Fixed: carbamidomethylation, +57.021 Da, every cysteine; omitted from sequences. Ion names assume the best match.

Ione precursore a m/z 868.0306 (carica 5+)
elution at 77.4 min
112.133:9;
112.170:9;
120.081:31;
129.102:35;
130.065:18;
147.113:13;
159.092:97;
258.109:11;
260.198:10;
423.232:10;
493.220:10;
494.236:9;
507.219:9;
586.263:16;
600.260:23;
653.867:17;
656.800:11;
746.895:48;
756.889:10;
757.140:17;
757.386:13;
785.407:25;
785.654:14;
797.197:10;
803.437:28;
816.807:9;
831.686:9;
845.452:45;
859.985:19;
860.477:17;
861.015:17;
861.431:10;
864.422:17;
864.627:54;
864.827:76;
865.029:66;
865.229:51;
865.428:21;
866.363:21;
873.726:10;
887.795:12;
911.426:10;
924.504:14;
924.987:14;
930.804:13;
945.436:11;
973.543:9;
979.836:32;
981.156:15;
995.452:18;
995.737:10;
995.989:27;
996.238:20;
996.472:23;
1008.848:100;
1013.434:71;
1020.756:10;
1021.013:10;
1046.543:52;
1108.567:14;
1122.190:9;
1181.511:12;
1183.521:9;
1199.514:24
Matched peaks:
- y1, 147.11
- y2, 260.20
- y7, 845.45
- y7^2, 423.23
- y8, 973.54
- y11^2, 653.87
- y13^2, 746.90
- y14^2, 803.44
- y15^2, 859.99
- y16^2, 924.50
- y23^3, 887.80
- y24^3, 930.80
- y25^3, 979.84
- y26^3, 1008.85
- y27^3, 1046.54
- y28^3, 1108.57
- b2, 258.11
- b4, 494.24
- b7, 866.36
- b8, 1013.43
- b8^2, 507.22
- b9, 1199.51
- b9^2, 600.26
- b10^2, 656.80
- y1-H2O, 129.10
- b9-H2O, 1181.51
- prec-H2O^5, 864.42
- prec-NH3^5, 864.63
- internal PQCTV, 586.26
- imm. F, 120.08
- imm. W, 159.09
- prec-NH3^5 iso1, 864.83
- prec-NH3^5 iso2, 865.03
- prec-NH3^5 iso3, 865.23
Best match: EQVHEDQFWLSFEGRPMEDKELLGEYGLKPQCTVIK [0.99]
Modified residues: only the fixed ones
Elemental formula: C194H295N49O60S2
Precursor error: +4.3 ppm
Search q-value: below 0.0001
Protein match: Ubiquitin-like protein ISG15 (Isg15, Q64339)
Location: 113-148
Stretches of unproven order: E1-Q2, V3-H4, E5-Q7, G14-K20, G24-E25, Y26-L28, P30-V34

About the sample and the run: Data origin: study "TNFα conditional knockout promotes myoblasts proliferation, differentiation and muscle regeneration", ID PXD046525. Material from Mus musculus was analysed. The sample: material: primary myoblasts; genotype: floxed control (Tnf flox); time: 2 days differentiation; extract: nuclear protein fraction. Cleaved with trypsin. The mass spectrometer used was Orbitrap Exploris 480, with HCD as the fragmentation method.